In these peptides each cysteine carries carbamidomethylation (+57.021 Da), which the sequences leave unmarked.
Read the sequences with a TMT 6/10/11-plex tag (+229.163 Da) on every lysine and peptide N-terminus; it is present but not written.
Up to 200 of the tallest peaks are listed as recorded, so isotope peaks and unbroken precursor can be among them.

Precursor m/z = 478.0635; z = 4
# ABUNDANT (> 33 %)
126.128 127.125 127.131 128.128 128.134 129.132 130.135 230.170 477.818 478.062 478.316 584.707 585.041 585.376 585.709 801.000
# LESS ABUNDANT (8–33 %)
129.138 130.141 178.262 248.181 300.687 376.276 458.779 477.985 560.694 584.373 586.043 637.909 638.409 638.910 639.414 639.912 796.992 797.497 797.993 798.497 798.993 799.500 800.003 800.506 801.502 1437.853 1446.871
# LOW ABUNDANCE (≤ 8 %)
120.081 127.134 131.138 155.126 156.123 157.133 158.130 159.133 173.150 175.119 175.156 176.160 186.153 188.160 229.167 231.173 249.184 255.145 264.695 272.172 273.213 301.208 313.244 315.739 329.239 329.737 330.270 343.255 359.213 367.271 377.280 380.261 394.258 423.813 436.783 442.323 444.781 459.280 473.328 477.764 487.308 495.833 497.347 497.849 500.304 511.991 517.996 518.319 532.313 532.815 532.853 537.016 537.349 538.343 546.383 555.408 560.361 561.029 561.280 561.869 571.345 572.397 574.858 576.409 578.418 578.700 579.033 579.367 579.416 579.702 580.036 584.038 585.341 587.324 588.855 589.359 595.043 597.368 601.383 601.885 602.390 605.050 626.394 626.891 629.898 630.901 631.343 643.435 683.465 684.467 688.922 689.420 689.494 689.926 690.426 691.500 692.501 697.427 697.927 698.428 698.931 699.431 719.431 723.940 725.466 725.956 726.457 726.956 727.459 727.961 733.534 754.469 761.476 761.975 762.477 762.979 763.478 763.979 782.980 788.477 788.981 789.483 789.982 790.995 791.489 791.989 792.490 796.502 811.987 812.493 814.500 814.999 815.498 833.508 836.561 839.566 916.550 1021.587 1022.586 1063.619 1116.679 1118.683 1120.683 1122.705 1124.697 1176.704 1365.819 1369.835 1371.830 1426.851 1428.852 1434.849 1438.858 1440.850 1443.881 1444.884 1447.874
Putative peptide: AKEEFLKK
Reliability: 0.90
PTMs: only the fixed ones
Mass error: +1.5 ppm
Intensity explained: 45%
Measured neutral mass: 1908.225 Da
Order not shown by the fragments: none
Annotation:
478.316 → p(4+) isotope
478.062 → p(4+)
129.132 → tag reporter
127.131 → tag reporter
128.128 → tag reporter
126.128 → tag reporter
130.135 → tag reporter
128.134 → tag reporter
230.170 → whole tag
127.125 → tag reporter
130.141 → tag reporter
129.138 → tag reporter
376.276 → y1
458.779 → b4(2+)
626.394 → y6(2+)
423.813 → y3(2+)
497.347 → y4(2+)
532.313 → b5(2+)
561.869 → y5(2+)
796.502 → y7-NH3(2+)
120.081 → imm. F
301.208 → b1
394.258 → b3(2+)
537.016 → y7(3+)
273.213 → a1
1063.619 → b5
231.173 → whole tag isotope
1176.704 → b6
367.271 → y2(2+)
916.550 → b4
588.855 → b6(2+)
537.349 → y7(3+) isotope
377.280 → y1 isotope
459.280 → b4(2+) isotope
131.138 → tag reporter
511.991 → b7(3+)
532.815 → b5(2+) isotope
733.534 → y2
497.849 → y4(2+) isotope
626.891 → y6(2+) isotope
589.359 → b6(2+) isotope
127.134 → tag reporter

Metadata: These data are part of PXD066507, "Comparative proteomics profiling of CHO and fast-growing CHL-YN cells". Taxon: Cricetulus griseus. The study compares the proteomes of antibody-producing Chinese hamster lung (CHL-YN) cells, antibody-producing CHO-K1 cells and Chinese hamster lung tissue. The aim is to find which features of the fast-growing CHL-YN host come from the tissue and which are unique to the cell line. Biological triplicates of each group were TMT10plex-labelled, pooled and fractionated into 24 fractions, so each run holds all groups. The sample: tmt channels: CHO-K1-IgG cells, CHL-YN-IgG cells, lung tissue (triplicates); fraction: 24. The enzyme used for digestion was trypsin. Acquisition details: instrument Orbitrap Fusion Lumos, fragmentation HCD.